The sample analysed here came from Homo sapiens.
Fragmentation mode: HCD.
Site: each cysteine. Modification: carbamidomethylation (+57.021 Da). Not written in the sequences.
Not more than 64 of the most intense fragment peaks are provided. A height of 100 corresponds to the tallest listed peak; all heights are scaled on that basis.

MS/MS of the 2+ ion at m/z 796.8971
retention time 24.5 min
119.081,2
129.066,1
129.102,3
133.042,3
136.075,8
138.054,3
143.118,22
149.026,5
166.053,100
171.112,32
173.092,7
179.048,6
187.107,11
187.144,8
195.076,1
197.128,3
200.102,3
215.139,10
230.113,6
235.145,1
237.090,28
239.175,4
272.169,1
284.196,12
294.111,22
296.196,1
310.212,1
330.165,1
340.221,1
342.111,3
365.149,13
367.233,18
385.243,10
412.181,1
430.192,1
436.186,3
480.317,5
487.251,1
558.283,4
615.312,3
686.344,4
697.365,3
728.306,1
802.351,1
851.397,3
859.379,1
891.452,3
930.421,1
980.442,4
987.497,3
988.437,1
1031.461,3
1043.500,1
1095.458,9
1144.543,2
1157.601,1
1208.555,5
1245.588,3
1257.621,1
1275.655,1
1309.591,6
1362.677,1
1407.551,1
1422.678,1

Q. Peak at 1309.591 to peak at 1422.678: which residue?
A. Observed 113.087, residue mass 113.084, matched to leucine or isoleucine (L/I).

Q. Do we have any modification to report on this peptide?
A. Yes, specifically oxidation on M16.

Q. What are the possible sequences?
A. AVLTIDEKGTEAAGAM(+15.99)
Est. probability: 99%

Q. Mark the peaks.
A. 129.066 (internal AG); 143.118 (a2); 166.053 (y1); 171.112 (b2); 173.092 (y2-CH4SO); 187.144 (internal LT-CO); 197.128 (internal LT-H2O); 200.102 (internal AAG); 215.139 (internal LT); 230.113 (y3-CH4SO); 237.090 (y2); 284.196 (b3); 294.111 (y3); 330.165 (internal TID); 365.149 (y4); 367.233 (b4-H2O); 385.243 (b4); 430.192 (internal DEKG); 436.186 (y5); 480.317 (b5-H2O); 851.397 (y9); 980.442 (y10); 1031.461 (y11-CH4SO); 1095.458 (y11); 1144.543 (y12-CH4SO); 1157.601 (b11); 1208.555 (y12); 1245.588 (y13-CH4SO); 1309.591 (y13); 1422.678 (y14)

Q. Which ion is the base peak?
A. For m/z 166.053, the assignment is y1: the last residue (M), charge 1+.